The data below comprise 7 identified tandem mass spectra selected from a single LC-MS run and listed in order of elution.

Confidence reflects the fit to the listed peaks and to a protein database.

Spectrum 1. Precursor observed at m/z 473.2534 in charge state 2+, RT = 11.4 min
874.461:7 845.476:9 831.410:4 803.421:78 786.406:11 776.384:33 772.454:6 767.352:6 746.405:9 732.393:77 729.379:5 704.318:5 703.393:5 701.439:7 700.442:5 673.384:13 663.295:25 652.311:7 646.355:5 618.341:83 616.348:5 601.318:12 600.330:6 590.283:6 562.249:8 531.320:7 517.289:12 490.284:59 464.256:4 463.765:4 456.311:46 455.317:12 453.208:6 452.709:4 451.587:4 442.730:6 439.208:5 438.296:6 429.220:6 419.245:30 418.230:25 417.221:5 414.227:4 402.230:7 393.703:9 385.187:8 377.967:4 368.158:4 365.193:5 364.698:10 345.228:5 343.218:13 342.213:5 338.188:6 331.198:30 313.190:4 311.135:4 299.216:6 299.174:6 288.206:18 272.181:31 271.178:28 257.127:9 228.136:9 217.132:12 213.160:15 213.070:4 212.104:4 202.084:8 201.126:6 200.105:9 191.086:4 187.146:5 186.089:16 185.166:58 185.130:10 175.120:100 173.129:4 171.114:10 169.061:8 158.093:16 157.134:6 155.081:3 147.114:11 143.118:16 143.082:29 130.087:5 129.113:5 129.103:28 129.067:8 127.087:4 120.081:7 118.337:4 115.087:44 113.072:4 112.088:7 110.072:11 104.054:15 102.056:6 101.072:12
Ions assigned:
- y1, 175.120
- y2, 288.206
- y3, 419.245
- y4, 490.284
- y5, 618.341
- y6, 746.405
- y7, 803.421
- y8, 874.461
- b2, 143.082
- b3, 200.105
- y1-NH3, 158.093
- y2-NH3, 271.178
- y5-NH3, 601.318
- y6-NH3, 729.379
- y6-NH3(2+), 365.193
- y7-NH3, 786.406
- y7-NH3(2+), 393.703
- y8-NH3(2+), 429.220
- b4-NH3, 311.135
- a2, 115.087
- AG internal, 129.067
- GQ internal, 186.089
- QQ internal, 257.127
- AGQQ internal, 385.187
- immonium Q, 101.072
- immonium M, 104.054
- immonium R-NH3, 112.088
- immonium R, 129.113
Best match: AAGQQAMLR
Conf.: 99%
Chemical formula: C38H68N14O12S
Bond coverage: 8 of 8
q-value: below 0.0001
Source protein: Lipid-A-disaccharide synthase (lpxB, Q72CC2)
Protein positions: 44-52
Precursor neutral mass: 944.492 Da
Probably mixed in: VISNISPSK (2+, m/z 472.78): y1 147.114, b2 213.160, y3 331.198, y4 418.230, y5 531.320, y7 732.393, y8 845.476

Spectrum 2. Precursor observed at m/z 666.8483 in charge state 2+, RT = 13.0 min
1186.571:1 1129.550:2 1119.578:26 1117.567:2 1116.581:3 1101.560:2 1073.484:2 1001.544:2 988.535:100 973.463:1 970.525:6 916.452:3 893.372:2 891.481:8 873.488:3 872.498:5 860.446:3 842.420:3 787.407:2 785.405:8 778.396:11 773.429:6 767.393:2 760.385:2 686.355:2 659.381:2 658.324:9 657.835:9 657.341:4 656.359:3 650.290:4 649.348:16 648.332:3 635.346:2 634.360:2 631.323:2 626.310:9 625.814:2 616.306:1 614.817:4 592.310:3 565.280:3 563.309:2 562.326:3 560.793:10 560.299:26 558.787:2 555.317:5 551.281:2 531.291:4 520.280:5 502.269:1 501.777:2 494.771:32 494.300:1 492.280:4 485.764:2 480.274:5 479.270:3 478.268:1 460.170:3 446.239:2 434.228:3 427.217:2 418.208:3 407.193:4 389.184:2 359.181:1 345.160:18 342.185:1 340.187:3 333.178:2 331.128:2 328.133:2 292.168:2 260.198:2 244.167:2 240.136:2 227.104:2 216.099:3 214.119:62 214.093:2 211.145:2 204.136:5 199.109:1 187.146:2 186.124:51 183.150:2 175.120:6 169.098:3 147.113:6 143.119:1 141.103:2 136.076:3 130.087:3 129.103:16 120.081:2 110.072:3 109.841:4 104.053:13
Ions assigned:
- y1, 147.113
- y2, 204.136
- y3, 333.178
- y4, 434.228
- y5, 562.326
- y6, 649.348
- y7, 778.396
- y8, 891.481
- y8(2+), 446.239
- y9, 988.535
- y9(2+), 494.771
- y10, 1119.578
- y10(2+), 560.299
- b2, 214.119
- b3, 345.160
- b10, 1129.550
- b10(2+), 565.280
- b11, 1186.571
- y1-H2O, 129.103
- y1-NH3, 130.087
- y7-H2O, 760.385
- y9-H2O, 970.525
- y9-H2O(2+), 485.764
- y10-H2O, 1101.560
- y10-H2O(2+), 551.281
- b3-NH3, 328.133
- a2, 186.124
- prec-H2O(2+), 657.835
- prec-NH3(2+), 658.324
- PL-CO internal, 183.150
- PL internal, 211.145
- PLE internal, 340.187
- MPL internal, 342.185
- PLES internal, 427.217
- PLESK internal, 555.317
- PLESKT internal, 656.359
- immonium M, 104.053
Best match: NVMPLESKTEGK
Conf.: 99%
Chemical formula: C56H97N15O20S
Bond coverage: 10 of 11
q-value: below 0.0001
Source protein: Methyl-coenzyme M reductase operon protein C (mcrC, Q6LWZ7)
Protein positions: 156-167
Precursor neutral mass: 1331.682 Da

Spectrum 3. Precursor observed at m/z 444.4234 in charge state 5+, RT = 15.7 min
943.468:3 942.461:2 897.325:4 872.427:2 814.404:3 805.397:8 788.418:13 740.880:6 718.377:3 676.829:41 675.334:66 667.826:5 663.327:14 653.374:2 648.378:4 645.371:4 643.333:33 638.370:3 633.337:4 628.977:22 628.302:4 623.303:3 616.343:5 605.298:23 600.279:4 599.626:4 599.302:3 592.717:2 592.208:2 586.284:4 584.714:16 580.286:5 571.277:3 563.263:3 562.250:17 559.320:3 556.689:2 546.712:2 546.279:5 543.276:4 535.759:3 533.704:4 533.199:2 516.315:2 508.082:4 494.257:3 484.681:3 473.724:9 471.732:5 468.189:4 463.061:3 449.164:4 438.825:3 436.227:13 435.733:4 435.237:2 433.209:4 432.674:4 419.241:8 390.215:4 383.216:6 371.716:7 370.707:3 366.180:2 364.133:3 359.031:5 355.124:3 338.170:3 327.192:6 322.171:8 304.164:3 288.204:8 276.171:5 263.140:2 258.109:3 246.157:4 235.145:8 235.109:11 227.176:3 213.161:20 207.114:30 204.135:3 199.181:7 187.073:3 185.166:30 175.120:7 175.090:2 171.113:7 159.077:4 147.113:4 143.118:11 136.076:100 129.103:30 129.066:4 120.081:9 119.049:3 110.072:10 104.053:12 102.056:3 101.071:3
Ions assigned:
- y1, 147.113
- y2, 204.135
- y3, 390.215
- y7, 805.397
- y8, 942.461
- y8(2+), 471.732
- y10(2+), 535.759
- y11(2+), 571.277
- y12(2+), 628.302
- y13(2+), 676.829
- y14(2+), 740.880
- y14(3+), 494.257
- y15(2+), 814.404
- y15(3+), 543.276
- y16(3+), 586.284
- y17(3+), 605.298
- y18(3+), 628.977
- b2, 235.109
- y1-H2O, 129.103
- y5-H2O, 643.333
- y5-H2O(2+), 322.171
- y13-H2O(2+), 667.826
- a2, 207.114
- AG-CO internal, 101.071
- AG internal, 129.066
- VA-CO internal, 143.118
- GE-CO internal, 159.077
- VA internal, 171.113
- GE internal, 187.073
- YV-CO internal, 235.145
- AGE internal, 258.109
- YV internal, 263.140
- FK internal, 276.171
- immonium E, 102.056
- immonium H, 110.072
- immonium F, 120.081
- immonium Y, 136.076
- y8 M+1, 943.468
Best match: AYVAGEFKPNAGAHSGRDWGK
Conf.: 99%
Chemical formula: C99H144N30O29
Bond coverage: 15 of 20
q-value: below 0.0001
Source protein: Sulfite reductase, dissimilatory-type subunit alpha (dsvA, P45574)
Protein positions: 253-273
Precursor neutral mass: 2217.081 Da
Probably mixed in: VLLEEER (2+, m/z 444.25): y1 175.120, b2 213.161, y2 304.164, y3 433.209, y4 562.250, y5 675.334, y6 788.418

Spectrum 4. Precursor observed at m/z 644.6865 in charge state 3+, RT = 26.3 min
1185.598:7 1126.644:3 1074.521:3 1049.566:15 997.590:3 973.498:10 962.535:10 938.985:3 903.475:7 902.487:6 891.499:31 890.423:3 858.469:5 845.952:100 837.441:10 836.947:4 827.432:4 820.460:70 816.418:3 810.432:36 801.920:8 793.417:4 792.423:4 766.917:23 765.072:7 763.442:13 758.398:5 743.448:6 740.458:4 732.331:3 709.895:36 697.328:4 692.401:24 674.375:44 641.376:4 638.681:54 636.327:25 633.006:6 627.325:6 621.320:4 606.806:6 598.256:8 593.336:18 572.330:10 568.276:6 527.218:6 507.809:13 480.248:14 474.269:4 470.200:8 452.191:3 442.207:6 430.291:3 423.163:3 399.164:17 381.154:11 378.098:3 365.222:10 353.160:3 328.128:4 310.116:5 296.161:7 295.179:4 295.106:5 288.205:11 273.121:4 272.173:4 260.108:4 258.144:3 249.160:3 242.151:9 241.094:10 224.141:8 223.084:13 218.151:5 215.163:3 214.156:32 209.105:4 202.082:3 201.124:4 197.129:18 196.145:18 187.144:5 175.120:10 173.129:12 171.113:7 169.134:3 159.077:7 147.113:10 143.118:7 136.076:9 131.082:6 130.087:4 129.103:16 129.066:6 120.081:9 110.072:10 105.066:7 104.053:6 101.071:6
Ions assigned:
- y1, 175.120
- y3, 430.291
- y9(2+), 507.809
- y10(2+), 572.330
- y12(2+), 674.375
- y13(2+), 709.895
- y14(2+), 766.917
- y15(2+), 810.432
- y16(2+), 845.952
- y17(2+), 902.487
- b2, 242.151
- y5-NH3, 641.376
- y9-NH3, 997.590
- y14-NH3(2+), 758.398
- y15-NH3(2+), 801.920
- y16-H2O(2+), 836.947
- y16-NH3(2+), 837.441
- b2-H2O, 224.141
- b3-H2O, 295.179
- b3-NH3, 296.161
- b6-NH3, 568.276
- a1, 101.071
- a2, 214.156
- prec-H2O(3+), 638.681
- AG internal, 129.066
- AS-CO internal, 131.082
- AS internal, 159.077
- SI-CO internal, 173.129
- SI internal, 201.124
- SN internal, 202.082
- GSI internal, 258.144
- ASN internal, 273.121
- immonium F, 120.081
Best match: QIASNAGFEGSIVVERVR
Conf.: 99%
Chemical formula: C83H138N26O27
Bond coverage: 10 of 17
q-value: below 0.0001
Source protein: Chaperonin GroEL (groEL, Q72AL6)
Protein positions: 453-470
Precursor neutral mass: 1931.038 Da

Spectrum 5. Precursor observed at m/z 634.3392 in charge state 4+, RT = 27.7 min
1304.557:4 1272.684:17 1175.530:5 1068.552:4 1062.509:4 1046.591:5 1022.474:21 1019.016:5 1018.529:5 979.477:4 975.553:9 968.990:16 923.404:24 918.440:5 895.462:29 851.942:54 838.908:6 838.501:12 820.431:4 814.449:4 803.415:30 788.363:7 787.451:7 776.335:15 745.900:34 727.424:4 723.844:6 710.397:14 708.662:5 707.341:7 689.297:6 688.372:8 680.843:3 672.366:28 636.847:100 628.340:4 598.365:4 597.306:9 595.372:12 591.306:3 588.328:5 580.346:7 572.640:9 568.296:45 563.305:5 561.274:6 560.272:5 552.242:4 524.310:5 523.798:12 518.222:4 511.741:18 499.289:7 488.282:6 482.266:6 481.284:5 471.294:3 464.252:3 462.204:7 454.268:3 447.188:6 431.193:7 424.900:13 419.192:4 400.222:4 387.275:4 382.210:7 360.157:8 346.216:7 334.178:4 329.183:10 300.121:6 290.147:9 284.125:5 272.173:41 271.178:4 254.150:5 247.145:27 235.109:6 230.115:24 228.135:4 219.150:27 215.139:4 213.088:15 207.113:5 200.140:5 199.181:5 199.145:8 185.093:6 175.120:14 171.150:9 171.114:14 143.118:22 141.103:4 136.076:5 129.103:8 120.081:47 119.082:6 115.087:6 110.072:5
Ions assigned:
- y1, 175.120
- y3, 387.275
- y5, 595.372
- y6, 710.397
- y7, 838.501
- y8, 975.553
- y8(2+), 488.282
- y9, 1046.591
- y9(2+), 523.798
- y10(2+), 588.328
- y11, 1272.684
- y11(2+), 636.847
- y11(3+), 424.900
- y12(2+), 672.366
- y13(2+), 745.900
- y14(2+), 803.415
- y15(2+), 851.942
- y15(3+), 568.296
- y16(2+), 895.462
- y16(3+), 597.306
- y17(2+), 968.990
- y18(2+), 1018.529
- b2, 171.114
- b4, 400.222
- b5, 499.289
- b6, 598.365
- y11-NH3(2+), 628.340
- b3-H2O, 254.150
- b4-H2O, 382.210
- b5-H2O, 481.284
- b5-NH3, 482.266
- b6-H2O, 580.346
- b7-H2O, 727.424
- b8-H2O, 814.449
- a2, 143.118
- a5, 471.294
- VV-CO internal, 171.150
- SP internal, 185.093
- VV internal, 199.145
- QV-CO internal, 200.140
- FS-CO internal, 207.113
- PD internal, 213.088
- LT internal, 215.139
- VF-CO internal, 219.150
- QV internal, 228.135
- TQ internal, 230.115
- FS internal, 235.109
- VF internal, 247.145
- SPD internal, 300.121
- TQV internal, 329.183
- VFS internal, 334.178
- VVF internal, 346.216
- PDF internal, 360.157
- PDFA internal, 431.193
- FSPD internal, 447.188
- immonium H, 110.072
- immonium F, 120.081
Best match: GLTQVVFSPDFAPEAHKDAHIVR
Conf.: 99%
Chemical formula: C115H176N32O33
Bond coverage: 18 of 22
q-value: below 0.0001
Source protein: Aspartate--tRNA(Asp/Asn) ligase (aspS, Q725Q7)
Protein positions: 65-87
Precursor neutral mass: 2533.328 Da

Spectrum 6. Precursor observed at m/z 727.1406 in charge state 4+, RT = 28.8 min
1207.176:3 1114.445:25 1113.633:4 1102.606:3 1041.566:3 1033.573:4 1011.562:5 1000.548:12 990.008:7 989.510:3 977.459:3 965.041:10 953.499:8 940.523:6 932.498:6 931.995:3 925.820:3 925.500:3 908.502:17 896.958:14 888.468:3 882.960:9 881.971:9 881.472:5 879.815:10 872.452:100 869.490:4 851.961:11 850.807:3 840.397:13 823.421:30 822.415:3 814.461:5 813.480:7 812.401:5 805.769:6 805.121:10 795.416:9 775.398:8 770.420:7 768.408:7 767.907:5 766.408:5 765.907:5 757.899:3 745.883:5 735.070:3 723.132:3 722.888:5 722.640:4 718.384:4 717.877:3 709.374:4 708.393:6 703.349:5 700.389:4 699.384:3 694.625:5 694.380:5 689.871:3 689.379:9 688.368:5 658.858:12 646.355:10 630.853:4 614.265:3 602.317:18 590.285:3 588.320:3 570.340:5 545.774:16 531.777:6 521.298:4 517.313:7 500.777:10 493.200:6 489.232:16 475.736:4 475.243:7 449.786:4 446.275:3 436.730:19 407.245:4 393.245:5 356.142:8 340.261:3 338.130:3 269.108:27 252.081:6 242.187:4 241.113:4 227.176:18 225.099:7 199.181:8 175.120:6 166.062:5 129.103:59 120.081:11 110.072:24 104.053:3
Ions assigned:
- y1, 175.120
- y4, 446.275
- y5, 517.313
- y6, 646.355
- y7, 775.398
- y8, 872.452
- y8(2+), 436.730
- y9, 1000.548
- y9(2+), 500.777
- y10, 1113.633
- y11(2+), 630.853
- y12(2+), 688.368
- y13(2+), 745.883
- y14(2+), 795.416
- y15(2+), 851.961
- y16(2+), 908.502
- y17(2+), 965.041
- y18(2+), 1033.573
- y18(3+), 689.379
- y19(3+), 735.070
- y21(2+), 1207.176
- y21(3+), 805.121
- y22(3+), 850.807
- y23(3+), 879.815
- y24(3+), 925.500
- y24(4+), 694.380
- b2, 269.108
- b3, 356.142
- b4, 493.200
- b7, 840.397
- b8, 977.459
- b8(2+), 489.232
- b9(2+), 545.774
- b10(2+), 602.317
- b11(2+), 658.858
- b12(2+), 708.393
- b13(2+), 765.907
- b14(2+), 823.421
- b15(2+), 896.958
- b16(2+), 953.499
- b3-H2O, 338.130
- b12-H2O(2+), 699.384
- a2, 241.113
- a7, 812.401
- prec-H2O(4+), 722.640
- prec-NH3(4+), 722.888
- LL-CO internal, 199.181
- HS internal, 225.099
- LL internal, 227.176
- LK internal, 242.187
- LLI internal, 340.261
- immonium M, 104.053
- immonium H, 110.072
- immonium F, 120.081
- prec-NH3(4+) M+1, 723.132
- b13(2+) M+1, 766.408
Best match: MHSHPLHHLLIVDDFLKPEEAGTLR
Conf.: 99%
Chemical formula: C131H205N37O36S
Bond coverage: 21 of 24
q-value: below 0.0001
Source protein: Coenzyme F420 hydrogenase subunit alpha (fruA, Q6LXG9)
Protein positions: 103-127
Precursor neutral mass: 2904.533 Da

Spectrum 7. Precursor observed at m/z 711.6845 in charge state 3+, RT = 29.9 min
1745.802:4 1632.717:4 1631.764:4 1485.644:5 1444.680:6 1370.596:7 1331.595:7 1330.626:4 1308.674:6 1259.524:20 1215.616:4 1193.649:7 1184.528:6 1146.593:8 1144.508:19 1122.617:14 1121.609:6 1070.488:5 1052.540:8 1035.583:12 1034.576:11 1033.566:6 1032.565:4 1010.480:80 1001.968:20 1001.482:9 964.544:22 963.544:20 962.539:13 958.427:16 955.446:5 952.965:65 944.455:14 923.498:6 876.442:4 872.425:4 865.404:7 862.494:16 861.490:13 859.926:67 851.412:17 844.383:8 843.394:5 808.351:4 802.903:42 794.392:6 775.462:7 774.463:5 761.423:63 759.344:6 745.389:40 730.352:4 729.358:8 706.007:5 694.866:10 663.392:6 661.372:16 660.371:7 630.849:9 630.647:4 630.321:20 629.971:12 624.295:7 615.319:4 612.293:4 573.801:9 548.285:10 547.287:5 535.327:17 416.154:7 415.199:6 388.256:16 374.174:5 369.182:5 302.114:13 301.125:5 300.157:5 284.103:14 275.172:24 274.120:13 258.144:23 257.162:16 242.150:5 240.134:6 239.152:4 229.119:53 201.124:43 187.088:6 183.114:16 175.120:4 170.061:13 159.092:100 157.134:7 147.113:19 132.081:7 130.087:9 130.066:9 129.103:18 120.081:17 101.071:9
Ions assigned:
- y1, 147.113
- y2, 275.172
- y3, 388.256
- y4, 535.327
- y6, 761.423
- y7, 876.442
- y9, 1146.593
- y9(2+), 573.801
- y11(2+), 694.866
- y12(2+), 745.389
- y13(2+), 802.903
- y14(2+), 859.926
- y15(2+), 952.965
- y16(2+), 1010.480
- b2, 229.119
- b3, 415.199
- y1-H2O, 129.103
- y1-NH3, 130.087
- y2-H2O, 257.162
- y2-NH3, 258.144
- y13-NH3(2+), 794.392
- y14-NH3(2+), 851.412
- y15-NH3(2+), 944.455
- y16-H2O(2+), 1001.482
- y16-NH3(2+), 1001.968
- a2, 201.124
- prec-NH3(3+), 706.007
- LQ internal, 242.150
- DW-CO internal, 274.120
- DW internal, 302.114
- PEF internal, 374.174
- PEFLQ internal, 615.319
- immonium Q, 101.071
- immonium F, 120.081
- immonium W, 159.092
Best match: IDWNDTEINRDPEFLQK
Conf.: 99%
Chemical formula: C94H141N25O32
Bond coverage: 13 of 16
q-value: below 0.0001
Source protein: Phosphoenolpyruvate synthase (DVU_1833, Q72B07)
Protein positions: 99-115
Precursor neutral mass: 2132.032 Da

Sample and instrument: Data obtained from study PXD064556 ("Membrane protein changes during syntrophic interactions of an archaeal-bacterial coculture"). Organisms in this study: Nitratidesulfovibrio vulgaris str. Hildenborough and Methanococcus maripaludis S2. The sample: material: whole cells; medium: CCMA medium, anaerobic, 37 °C; time: stationary phase. Cleaved with trypsin. The peptide ions were fragmented by HCD; the mass spectrometer was Orbitrap Exploris 480.